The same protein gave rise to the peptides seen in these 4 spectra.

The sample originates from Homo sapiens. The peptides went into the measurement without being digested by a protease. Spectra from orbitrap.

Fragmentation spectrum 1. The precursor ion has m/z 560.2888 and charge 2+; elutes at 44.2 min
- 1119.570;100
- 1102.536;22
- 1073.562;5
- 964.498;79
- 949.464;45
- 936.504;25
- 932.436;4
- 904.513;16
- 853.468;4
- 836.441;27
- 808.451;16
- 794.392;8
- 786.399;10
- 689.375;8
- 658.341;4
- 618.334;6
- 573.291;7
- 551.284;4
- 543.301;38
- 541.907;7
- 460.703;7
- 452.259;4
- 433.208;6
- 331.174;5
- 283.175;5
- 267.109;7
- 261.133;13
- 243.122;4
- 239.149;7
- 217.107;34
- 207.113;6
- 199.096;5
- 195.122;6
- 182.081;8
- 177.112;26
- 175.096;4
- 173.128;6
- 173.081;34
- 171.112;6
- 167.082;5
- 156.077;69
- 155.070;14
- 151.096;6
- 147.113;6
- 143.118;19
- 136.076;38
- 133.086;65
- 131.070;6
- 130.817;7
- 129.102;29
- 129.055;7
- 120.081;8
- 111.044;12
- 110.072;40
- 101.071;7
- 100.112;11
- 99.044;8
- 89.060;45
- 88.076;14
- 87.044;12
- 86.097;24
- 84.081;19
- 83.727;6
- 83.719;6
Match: GLYQRAFQH
Est. probability: 99%
Fragment ions:
- 1119.570: p
- 964.498: b(8)
- 156.077: y(1)
- 949.464: y(7)
- 110.072: imm(H)
- 136.076: imm(Y)
- 836.441: b(7)
- 936.504: a(8)
- 86.097: imm(L/I)
- 143.118: a(2)
- 808.451: a(7)
- 786.399: y(6)
- 120.081: imm(F)
- 689.375: b(6)
- 267.109: y(2)-NH3
- 101.071: imm(Q)
- 618.334: b(5)
- 171.112: b(2)
- 932.436: y(7)-NH3
- 551.284: p-H2O++
- 658.341: y(5)

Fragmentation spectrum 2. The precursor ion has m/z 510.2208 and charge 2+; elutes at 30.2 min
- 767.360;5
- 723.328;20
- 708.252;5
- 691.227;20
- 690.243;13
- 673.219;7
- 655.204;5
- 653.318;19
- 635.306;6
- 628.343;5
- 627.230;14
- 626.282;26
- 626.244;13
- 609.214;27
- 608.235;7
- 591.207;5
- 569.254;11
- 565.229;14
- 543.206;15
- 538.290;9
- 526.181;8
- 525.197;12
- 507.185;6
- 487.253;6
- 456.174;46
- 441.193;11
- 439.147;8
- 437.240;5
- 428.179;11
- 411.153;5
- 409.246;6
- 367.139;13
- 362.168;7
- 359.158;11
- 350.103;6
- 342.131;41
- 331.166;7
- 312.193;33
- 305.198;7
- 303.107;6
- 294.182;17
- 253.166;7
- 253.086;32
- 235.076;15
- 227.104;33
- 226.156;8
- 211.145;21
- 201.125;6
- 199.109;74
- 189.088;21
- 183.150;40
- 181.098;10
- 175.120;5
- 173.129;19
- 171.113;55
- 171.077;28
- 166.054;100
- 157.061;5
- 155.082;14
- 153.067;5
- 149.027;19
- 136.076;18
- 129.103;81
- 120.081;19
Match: TPLPEDNSM(ox)
Est. probability: 99%
Fragment ions:
- 166.054: y(1)
- 199.109: b(2)
- 171.113: a(2)
- 456.174: internal PEDN
- 342.131: internal PED
- 312.193: b(3)
- 253.086: y(2)
- 189.088: y(2)-CH4SO
- 691.227: y(6)-NH3
- 653.318: b(6)
- 294.182: b(3)-H2O
- 543.206: internal PEDNS
- 235.076: y(2)-H2O
- 690.243: y(6)-H2O
- 181.098: b(2)-H2O
- 538.290: b(5)
- 409.246: b(4)
- 350.103: y(3)-NH3
- 635.306: b(6)-H2O
- 767.360: b(7)
- 708.252: y(6)
- 437.240: internal PLPE

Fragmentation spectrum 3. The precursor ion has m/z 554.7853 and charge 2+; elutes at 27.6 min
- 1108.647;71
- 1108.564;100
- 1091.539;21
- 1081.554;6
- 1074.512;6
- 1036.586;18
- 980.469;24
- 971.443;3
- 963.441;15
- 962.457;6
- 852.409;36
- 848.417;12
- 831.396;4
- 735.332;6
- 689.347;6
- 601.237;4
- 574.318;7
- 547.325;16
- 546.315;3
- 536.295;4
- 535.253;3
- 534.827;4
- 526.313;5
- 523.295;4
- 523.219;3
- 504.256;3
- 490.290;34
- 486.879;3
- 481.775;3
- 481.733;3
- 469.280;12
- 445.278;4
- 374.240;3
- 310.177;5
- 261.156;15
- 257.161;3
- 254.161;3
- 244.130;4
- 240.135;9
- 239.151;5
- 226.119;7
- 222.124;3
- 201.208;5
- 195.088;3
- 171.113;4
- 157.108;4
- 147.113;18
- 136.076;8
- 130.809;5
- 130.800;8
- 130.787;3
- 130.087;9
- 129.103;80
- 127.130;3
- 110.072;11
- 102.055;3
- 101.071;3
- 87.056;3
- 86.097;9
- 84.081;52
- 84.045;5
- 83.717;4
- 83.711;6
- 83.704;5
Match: KQYDEALNK
Est. probability: 99%
Fragment ions:
- 1108.564: p
- 129.103: y(1)-H2O
- 84.081: imm(K-NH3)
- 852.409: y(7)
- 980.469: y(8)
- 147.113: y(1)
- 261.156: y(2)
- 963.441: y(8)-NH3
- 848.417: b(7)
- 240.135: b(2)-NH3
- 130.087: y(1)-NH3
- 86.097: imm(L/I)
- 136.076: imm(Y)
- 574.318: y(5)
- 962.457: b(8)
- 689.347: y(6)
- 735.332: b(6)
- 239.151: b(2)-H2O
- 84.045: imm(E-H2O)
- 445.278: y(4)
- 244.130: y(2)-NH3
- 831.396: b(7)-NH3
- 374.240: y(3)
- 535.253: b(4)
- 481.733: b(8)++
- 87.056: imm(N)
- 257.161: b(2)
- 101.071: imm(Q)
- 102.055: imm(E)

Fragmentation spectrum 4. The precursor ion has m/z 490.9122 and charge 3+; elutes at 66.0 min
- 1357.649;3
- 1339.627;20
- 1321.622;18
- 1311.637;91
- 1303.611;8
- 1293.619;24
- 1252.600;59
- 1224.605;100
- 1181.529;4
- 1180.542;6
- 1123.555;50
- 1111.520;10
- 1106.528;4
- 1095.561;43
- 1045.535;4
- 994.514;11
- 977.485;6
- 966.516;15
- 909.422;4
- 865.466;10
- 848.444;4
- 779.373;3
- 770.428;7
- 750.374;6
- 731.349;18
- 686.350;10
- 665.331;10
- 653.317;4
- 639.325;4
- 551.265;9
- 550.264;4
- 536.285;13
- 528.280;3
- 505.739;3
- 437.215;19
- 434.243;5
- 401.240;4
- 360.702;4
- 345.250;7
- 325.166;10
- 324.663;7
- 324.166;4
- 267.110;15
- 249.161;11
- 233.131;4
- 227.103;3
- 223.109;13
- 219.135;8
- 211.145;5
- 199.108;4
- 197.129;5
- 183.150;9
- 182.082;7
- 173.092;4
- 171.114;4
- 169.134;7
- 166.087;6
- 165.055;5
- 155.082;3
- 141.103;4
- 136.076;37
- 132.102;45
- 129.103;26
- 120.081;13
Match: IYREFREEESL
Est. probability: 99%
Fragment ions:
- 1224.605: a(9)
- 1311.637: a(10)
- 1252.600: b(9)
- 1123.555: b(8)
- 132.102: y(1)
- 1095.561: a(8)
- 136.076: imm(Y)
- 1339.627: b(10)
- 1321.622: b(10)-H2O
- 966.516: a(7)
- 120.081: imm(F)
- 249.161: a(2)
- 994.514: b(7)
- 865.466: b(6)
- 219.135: y(2)
- 977.485: b(7)-NH3
- 848.444: b(6)-NH3
- 1106.528: b(8)-NH3
- 1357.649: y(10)

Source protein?
DNA-dependent protein kinase catalytic subunit (PRKDC, P78527).